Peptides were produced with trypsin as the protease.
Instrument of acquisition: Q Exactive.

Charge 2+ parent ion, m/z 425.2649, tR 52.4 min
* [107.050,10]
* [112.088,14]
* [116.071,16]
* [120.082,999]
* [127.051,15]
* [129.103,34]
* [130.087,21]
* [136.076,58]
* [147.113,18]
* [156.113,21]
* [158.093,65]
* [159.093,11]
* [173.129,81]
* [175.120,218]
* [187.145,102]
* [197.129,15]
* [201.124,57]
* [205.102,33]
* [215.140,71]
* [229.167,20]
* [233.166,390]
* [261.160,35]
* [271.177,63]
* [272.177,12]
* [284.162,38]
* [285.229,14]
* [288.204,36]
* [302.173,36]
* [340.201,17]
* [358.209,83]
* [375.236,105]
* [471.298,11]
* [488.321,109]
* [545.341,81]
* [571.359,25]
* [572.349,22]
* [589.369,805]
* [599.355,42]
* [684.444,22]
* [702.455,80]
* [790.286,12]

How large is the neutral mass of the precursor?
The m/z less the proton mass (1.00728), all multiplied by 2, is 848.515 Da.

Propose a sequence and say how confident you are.
FITLSLR (probable, 90%) or IFKVTNK (unlikely, 5%)

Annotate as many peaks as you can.
immonium R-NH3 = 112.088, immonium F = 120.082, y1-NH3 = 158.093, internal-LS-CO = 173.129, y1 = 175.120, internal-IT-CO = 187.145, internal-IT-H2O = 197.129, internal-LS = 201.124, internal-IT = 215.140, a2 = 233.166, b2 = 261.160, y2-NH3 = 271.177, internal-TLS-H2O = 284.162, y2 = 288.204, internal-TLS = 302.173, y3-NH3 = 358.209, y3 = 375.236, y4-NH3 = 471.298, y4 = 488.321, y5-H2O = 571.359, y5 = 589.369, y6-H2O = 684.444, y6 = 702.455

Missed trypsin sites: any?
None.